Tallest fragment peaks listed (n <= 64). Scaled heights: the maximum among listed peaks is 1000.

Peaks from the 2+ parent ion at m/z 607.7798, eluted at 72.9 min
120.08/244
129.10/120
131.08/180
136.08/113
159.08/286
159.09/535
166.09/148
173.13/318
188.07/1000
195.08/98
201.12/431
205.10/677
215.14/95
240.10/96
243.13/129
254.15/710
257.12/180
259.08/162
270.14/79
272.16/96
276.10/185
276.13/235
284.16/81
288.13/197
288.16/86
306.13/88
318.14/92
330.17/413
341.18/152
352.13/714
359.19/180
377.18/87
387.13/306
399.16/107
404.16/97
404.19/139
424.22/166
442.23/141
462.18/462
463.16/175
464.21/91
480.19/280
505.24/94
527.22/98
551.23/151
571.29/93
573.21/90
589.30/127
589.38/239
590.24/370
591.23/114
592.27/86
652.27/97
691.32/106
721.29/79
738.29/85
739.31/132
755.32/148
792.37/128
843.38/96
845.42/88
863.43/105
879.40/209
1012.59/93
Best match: ASLSTFQQM[Oxidation]W
Chance of being right: 99%
Lower-ranked matches: n/a
Chemical formula: C54H79N13O17S
Calculated monoisotopic mass: 1213.5438 Da
Share of listed intensity explained: 56%
Neutral mass: 1213.545 Da
Stretches of unproven order: A1-S2, F6-Q7
Labelled peaks:
| m/z | ion |
|---|---|
| 120.08 | imm(F) |
| 131.08 | a2 |
| 159.08 | b2 |
| 159.09 | imm(W) |
| 205.10 | y1 |
| 254.15 | b3-H2O |
| 270.14 | int SLS-H2O |
| 272.16 | b3 |
| 288.13 | y2-CH4SO |
| 288.16 | int SLS |
| 341.18 | b4-H2O |
| 352.13 | y2 |
| 359.19 | b4 |
| 377.18 | int TFQ |
| 404.16 | int QQM[Oxidation] |
| 404.19 | int FQQ |
| 442.23 | b5-H2O |
| 462.18 | y3-H2O |
| 463.16 | y3-NH3 |
| 464.21 | int STFQ |
| 480.19 | y3 |
| 505.24 | int TFQQ |
| 551.23 | int FQQM[Oxidation] |
| 589.30 | b6-H2O |
| 590.24 | y4-H2O |
| 591.23 | y4-NH3 |
| 691.32 | y5-CH4SO |
| 738.29 | y5-NH3 |
| 755.32 | y5 |
| 792.37 | y6-CH4SO |
| 845.42 | b8-H2O |
| 863.43 | b8 |
| 879.40 | y7-CH4SO |

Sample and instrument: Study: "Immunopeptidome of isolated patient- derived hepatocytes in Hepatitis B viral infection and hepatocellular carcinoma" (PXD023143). Biological source: Homo sapiens. HLA-I immunoprecipitation from isolated hepatocytes; peptides eluted with 0.15% TFA, 10 kDa filtered, C18/HLB desalted; nanoLC (50 cm C18, 2 h gradient) on Orbitrap Fusion Lumos, positive mode, DDA with HCD fragmentation. Recorded for this sample: extract: HLA-I bound peptides (immunoprecipitation). Enzyme: none (no digestion step). Acquisition: HCD on Orbitrap Fusion Lumos.